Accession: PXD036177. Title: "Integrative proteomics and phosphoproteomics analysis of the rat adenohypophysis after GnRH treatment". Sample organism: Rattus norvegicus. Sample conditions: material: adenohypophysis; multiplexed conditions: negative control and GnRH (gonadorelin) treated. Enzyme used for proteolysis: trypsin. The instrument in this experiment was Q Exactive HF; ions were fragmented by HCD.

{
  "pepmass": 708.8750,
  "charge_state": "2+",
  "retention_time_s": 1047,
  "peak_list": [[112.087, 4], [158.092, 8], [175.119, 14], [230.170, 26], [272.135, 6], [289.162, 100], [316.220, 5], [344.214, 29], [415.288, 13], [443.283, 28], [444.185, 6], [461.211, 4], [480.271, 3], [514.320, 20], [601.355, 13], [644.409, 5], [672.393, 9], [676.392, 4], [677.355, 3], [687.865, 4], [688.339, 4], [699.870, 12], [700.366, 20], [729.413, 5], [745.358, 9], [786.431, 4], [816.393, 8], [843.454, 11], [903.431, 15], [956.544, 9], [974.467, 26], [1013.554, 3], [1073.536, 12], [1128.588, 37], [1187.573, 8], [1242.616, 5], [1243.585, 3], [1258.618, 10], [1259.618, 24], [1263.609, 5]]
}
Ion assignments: 175.119 [y1], 289.162 [y3], 461.211 [y5], 688.339 [y8], 745.358 [y9], 816.393 [y10], 903.431 [y11], 974.467 [y12], 1073.536 [y13], 344.214 [b1], 443.283 [b2], 514.320 [b3], 601.355 [b4], 672.393 [b5], 729.413 [b6], 786.431 [b7], 843.454 [b8], 956.544 [b9], 1013.554 [b10], 1128.588 [b11], 158.092 [y1-NH3], 272.135 [y3-NH3], 444.185 [y5-NH3], 316.220 [a1], 415.288 [a2], 699.870 [precursor-H2O++], 700.366 [precursor-NH3++], 112.087 [immonium R-NH3], 230.170 [whole tag]
Suggested sequence: [TMT6plex]-NVASAGGGIGDGGR [99%]
Calculated monoisotopic mass: 1415.7320 Da; Precursor mass error: +2.4 ppm; Share of listed intensity explained: 86%; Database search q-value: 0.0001; Organism: Rattus norvegicus; Order not shown by the fragments: none